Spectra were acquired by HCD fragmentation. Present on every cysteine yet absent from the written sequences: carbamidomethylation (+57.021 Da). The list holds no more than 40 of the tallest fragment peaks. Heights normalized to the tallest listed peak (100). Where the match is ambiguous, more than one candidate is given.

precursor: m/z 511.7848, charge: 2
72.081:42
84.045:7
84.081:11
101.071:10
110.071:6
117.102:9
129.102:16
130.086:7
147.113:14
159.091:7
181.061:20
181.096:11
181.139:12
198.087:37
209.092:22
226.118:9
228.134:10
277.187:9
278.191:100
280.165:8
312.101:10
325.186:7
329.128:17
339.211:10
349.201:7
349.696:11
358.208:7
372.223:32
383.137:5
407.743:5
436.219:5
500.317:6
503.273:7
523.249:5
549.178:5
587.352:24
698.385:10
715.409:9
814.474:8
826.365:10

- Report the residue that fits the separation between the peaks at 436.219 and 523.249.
  The residue matching the gap of 87.030 is serine (S), residue mass 87.032.

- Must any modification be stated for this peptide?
  Yes, the peptide bears cyclisation to pyroglutamate on the N-terminus.

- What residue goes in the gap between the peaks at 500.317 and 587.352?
  The spacing of 87.035 matches serine (S), whose residue mass is 87.032.

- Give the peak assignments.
  m/z 147.113: y1+ +K
m/z 372.223: y3+ +PQ
m/z 500.317: y4+ +K
m/z 587.352: y5+ +S
m/z 715.409: y6+ +Q
m/z 358.208: y6++
m/z 814.474: y7+ +V
m/z 407.743: y7++
m/z 209.092: b2+ +[Gln->pyro-Glu]-QP
m/z 436.219: b4+ +VQ
m/z 523.249: b5+ +S
m/z 129.102: y1-H2O+
m/z 130.086: y1-NH3+
m/z 698.385: y6-NH3+
m/z 349.201: y6-H2O++
m/z 349.696: y6-NH3++
m/z 84.045: a1+
m/z 181.096: a2+
m/z 280.165: a3+
m/z 503.273: precursor-NH3++
m/z 226.118: int PQ
m/z 228.134: int VQ
m/z 325.186: int PVQ
m/z 72.081: Imm-V
m/z 84.081: Imm-K-NH3
m/z 101.071: Imm-Q

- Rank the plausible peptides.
    [Gln->pyro-Glu]-QPVQSKPQK	99%